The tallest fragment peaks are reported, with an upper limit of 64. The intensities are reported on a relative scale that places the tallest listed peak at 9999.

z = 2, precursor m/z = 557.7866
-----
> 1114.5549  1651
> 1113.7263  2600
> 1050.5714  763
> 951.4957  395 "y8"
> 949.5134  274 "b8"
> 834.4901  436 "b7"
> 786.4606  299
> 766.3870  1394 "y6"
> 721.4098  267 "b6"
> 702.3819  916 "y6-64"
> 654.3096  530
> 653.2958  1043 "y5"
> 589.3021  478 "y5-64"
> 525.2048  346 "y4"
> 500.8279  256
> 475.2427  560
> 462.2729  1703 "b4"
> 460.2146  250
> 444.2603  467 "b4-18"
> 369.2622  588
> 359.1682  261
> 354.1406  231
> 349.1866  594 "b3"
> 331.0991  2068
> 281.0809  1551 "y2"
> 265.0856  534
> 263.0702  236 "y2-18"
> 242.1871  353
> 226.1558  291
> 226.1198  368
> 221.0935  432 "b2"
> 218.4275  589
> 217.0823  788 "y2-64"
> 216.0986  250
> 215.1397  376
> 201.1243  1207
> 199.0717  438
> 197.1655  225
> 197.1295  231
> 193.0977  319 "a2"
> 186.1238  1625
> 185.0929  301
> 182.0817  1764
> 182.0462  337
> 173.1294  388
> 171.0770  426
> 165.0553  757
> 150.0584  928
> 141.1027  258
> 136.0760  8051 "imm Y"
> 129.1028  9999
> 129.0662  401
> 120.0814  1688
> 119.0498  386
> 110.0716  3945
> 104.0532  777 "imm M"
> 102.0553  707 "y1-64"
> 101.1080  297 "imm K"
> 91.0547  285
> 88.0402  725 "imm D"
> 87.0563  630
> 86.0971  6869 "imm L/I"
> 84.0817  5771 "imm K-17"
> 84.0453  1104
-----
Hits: {"YGKIKMIDM[+15.9949]": "99%"}
Modified residues: oxidation on M9
Elemental formula: C49H83N11O14S2
Monoisotopic mass: 1113.5562 Da
Cleavages seen: 8 of 8
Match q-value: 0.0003
Protein: RNA-binding protein with serine-rich domain 1 (RNPS1, Q15287)
Protein positions: 184-192
Taxon: Homo sapiens
Order taken from the database: none

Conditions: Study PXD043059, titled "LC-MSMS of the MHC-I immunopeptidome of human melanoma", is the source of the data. organism=Homo sapiens. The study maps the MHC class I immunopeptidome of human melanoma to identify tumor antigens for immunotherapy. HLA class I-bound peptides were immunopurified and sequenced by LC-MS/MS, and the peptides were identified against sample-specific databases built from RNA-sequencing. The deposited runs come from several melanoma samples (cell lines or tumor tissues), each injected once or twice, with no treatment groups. Recorded for this sample: extract: MHC class I immunoprecipitated peptides. The analysis was done without digesting the sample with a protease. Spectrometer: orbitrap.